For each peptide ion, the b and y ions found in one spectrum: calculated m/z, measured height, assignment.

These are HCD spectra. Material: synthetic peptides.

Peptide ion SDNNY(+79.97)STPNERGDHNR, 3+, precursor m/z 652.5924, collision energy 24
```text
(203.07 113) <b2>,
(317.11 62) <b3>,
(377.69 31) <y6++>,
(426.22 72) <y3>,
(431.15 93) <b4>,
(442.21 31) <y7++>,
(499.23 52) <y8++>,
(547.76 722) <y9++>,
(598.28 289) <y10++>,
(641.80 1000) <y11++>,
(674.18 237) <b5>,
(761.21 31) <b6>,
(763.31 536) <y12++>,
(765.78 62) <b13++>,
(820.33 495) <y13++>,
(862.26 31) <b7>,
(877.36 278) <y14++>
```

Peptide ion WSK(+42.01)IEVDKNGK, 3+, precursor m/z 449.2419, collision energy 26
```text
(147.11 60) <y1>,
(204.13 40) <y2>,
(223.64 30) <y4++>,
(274.12 30) <b2>,
(281.15 30) <y5++>,
(318.18 90) <y3>,
(330.69 130) <y6++>,
(395.21 80) <y7++>,
(444.22 140) <b3>,
(446.27 130) <y4>,
(451.75 120) <y8++>,
(536.80 280) <y9++>,
(557.31 60) <b4>,
(561.30 310) <y5>,
(580.32 1000) <y10++>,
(600.31 110) <b10++>,
(660.37 220) <y6>,
(686.35 30) <b5>,
(789.41 250) <y7>,
(902.49 190) <y8>
```

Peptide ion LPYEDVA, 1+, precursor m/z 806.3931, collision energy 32
```text
(189.12 60) <y2>,
(211.14 740) <b2>,
(374.21 350) <b3>,
(433.19 60) <y4>,
(503.25 470) <b4>,
(618.28 1000) <b5>,
(693.31 460) <y6>,
(717.35 260) <b6>
```

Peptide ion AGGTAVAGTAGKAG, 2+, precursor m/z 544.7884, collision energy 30
```text
(129.07 70) <b2>,
(147.08 70) <y2>,
(186.09 80) <b3>,
(275.17 80) <y3>,
(287.14 280) <b4>,
(332.19 210) <y4>,
(358.17 360) <b5>,
(403.23 120) <y5>,
(457.24 200) <b6>,
(471.75 50) <b12++>,
(504.28 110) <y6>,
(528.28 100) <b7>,
(561.30 610) <y7>,
(632.34 1000) <y8>,
(686.35 80) <b9>,
(731.40 600) <y9>,
(802.44 310) <y10>,
(960.51 60) <y12>
```

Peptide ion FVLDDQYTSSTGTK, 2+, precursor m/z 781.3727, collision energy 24
```text
(147.11 30) <y1>,
(247.14 1000) <b2>,
(248.16 20) <y2>,
(305.18 100) <y3>,
(360.23 150) <b3>,
(406.23 80) <y4>,
(475.26 130) <b4>,
(493.26 110) <y5>,
(544.25 30) <y10++>,
(580.29 220) <y6>,
(590.28 80) <b5>,
(658.30 550) <y12++>,
(681.34 440) <y7>,
(707.84 70) <y13++>,
(718.34 60) <b6>,
(844.40 440) <y8>,
(881.40 50) <b7>,
(972.46 200) <y9>,
(982.45 20) <b8>,
(1069.48 30) <b9>,
(1087.49 320) <y10>,
(1202.52 690) <y11>,
(1315.60 940) <y12>,
(1414.67 20) <y13>
```

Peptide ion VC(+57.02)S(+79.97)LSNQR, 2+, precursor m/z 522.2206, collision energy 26
```text
(175.12 70) <y1>,
(260.11 550) <b2>,
(303.18 70) <y2>,
(417.22 150) <y3>,
(427.10 80) <b3>,
(472.69 1000) <y7++>,
(504.25 530) <y4>,
(540.19 20) <b4>,
(617.34 190) <y5>,
(627.22 10) <b5>,
(741.26 10) <b6>,
(784.33 690) <y6>,
(944.37 120) <y7>
```

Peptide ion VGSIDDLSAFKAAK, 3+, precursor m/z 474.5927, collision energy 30
```text
(147.11 470) <y1>,
(157.10 460) <b2>,
(218.15 150) <y2>,
(244.13 140) <b3>,
(282.68 30) <y5++>,
(289.19 220) <y3>,
(318.20 20) <y6++>,
(357.21 30) <b4>,
(361.71 90) <y7++>,
(417.28 150) <y4>,
(418.26 170) <y8++>,
(472.24 20) <b5>,
(475.77 130) <y9++>,
(533.28 660) <y10++>,
(564.35 260) <y5>,
(567.30 40) <b11++>,
(587.27 50) <b6>,
(589.82 290) <y11++>,
(633.34 310) <y12++>,
(635.39 320) <y6>,
(661.85 1000) <y13++>,
(722.42 880) <y7>,
(835.50 240) <y8>,
(950.53 240) <y9>,
(1065.56 500) <y10>
```

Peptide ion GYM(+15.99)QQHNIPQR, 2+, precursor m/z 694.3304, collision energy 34
```text
(175.12 210) <y1>,
(221.09 140) <b2>,
(303.18 40) <y2>,
(368.13 90) <b3>,
(382.71 60) <y6++>,
(400.23 1000) <y3>,
(496.19 30) <b4>,
(513.31 190) <y4>,
(584.29 60) <y9++>,
(627.36 330) <y5>,
(761.30 40) <b6>,
(764.42 490) <y6>,
(875.35 60) <b7>,
(892.47 240) <y7>,
(988.43 90) <b8>,
(1020.53 170) <y8>,
(1167.57 10) <y9>
```

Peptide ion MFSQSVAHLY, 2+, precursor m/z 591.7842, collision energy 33
```text
(182.08 130) <y1>,
(279.12 640) <b2>,
(295.17 140) <y2>,
(366.15 160) <b3>,
(409.21 30) <y7++>,
(432.22 720) <y3>,
(444.71 40) <b8++>,
(452.73 10) <y8++>,
(494.21 10) <b4>,
(501.25 10) <b9++>,
(503.26 430) <y4>,
(526.26 20) <y9++>,
(581.24 20) <b5>,
(602.33 170) <y5>,
(689.36 530) <y6>,
(751.34 10) <b7>,
(817.42 130) <y7>,
(888.40 30) <b8>,
(904.45 1000) <y8>,
(1051.52 210) <y9>
```

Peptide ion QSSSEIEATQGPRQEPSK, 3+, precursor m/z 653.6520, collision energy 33
```text
(147.11 120) <y1>,
(216.10 140) <b2>,
(234.14 70) <y2>,
(303.13 30) <b3>,
(331.20 460) <y3>,
(449.74 80) <y8++>,
(513.77 60) <y9++>,
(519.20 10) <b5>,
(564.29 250) <y10++>,
(599.81 480) <y11++>,
(664.33 1000) <y12++>,
(720.88 800) <y13++>,
(785.40 250) <y14++>,
(828.91 210) <y15++>,
(841.45 110) <y7>,
(872.43 340) <y16++>,
(898.47 280) <y8>,
(906.92 70) <b17++>,
(915.95 160) <y17++>,
(1026.53 90) <y9>,
(1127.58 90) <y10>,
(1198.62 90) <y11>,
(1327.66 70) <y12>
```

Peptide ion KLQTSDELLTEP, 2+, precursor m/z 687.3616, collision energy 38
```text
(116.07 1000) <y1>,
(242.19 40) <b2>,
(245.11 10) <y2>,
(370.24 80) <b3>,
(401.70 20) <b7++>,
(471.29 40) <b4>,
(558.32 30) <b5>,
(673.35 120) <b6>,
(802.39 390) <b7>,
(915.48 330) <b8>,
(1028.56 50) <b9>
```

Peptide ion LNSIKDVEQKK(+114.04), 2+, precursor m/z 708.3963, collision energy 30
```text
(228.13 360) <b2>,
(261.16 900) <y1>,
(315.17 720) <b3>,
(389.25 470) <y2>,
(428.25 60) <b4>,
(494.77 210) <y7++>,
(517.31 270) <y3>,
(551.32 100) <y8++>,
(556.35 70) <b5>,
(594.83 640) <y9++>,
(646.35 310) <y4>,
(651.85 580) <y10++>,
(671.37 300) <b6>,
(745.42 260) <y5>,
(770.44 210) <b7>,
(860.45 790) <y6>,
(899.48 220) <b8>,
(988.54 1000) <y7>,
(1027.54 230) <b9>,
(1101.63 150) <y8>,
(1155.64 260) <b10>,
(1188.66 210) <y9>
```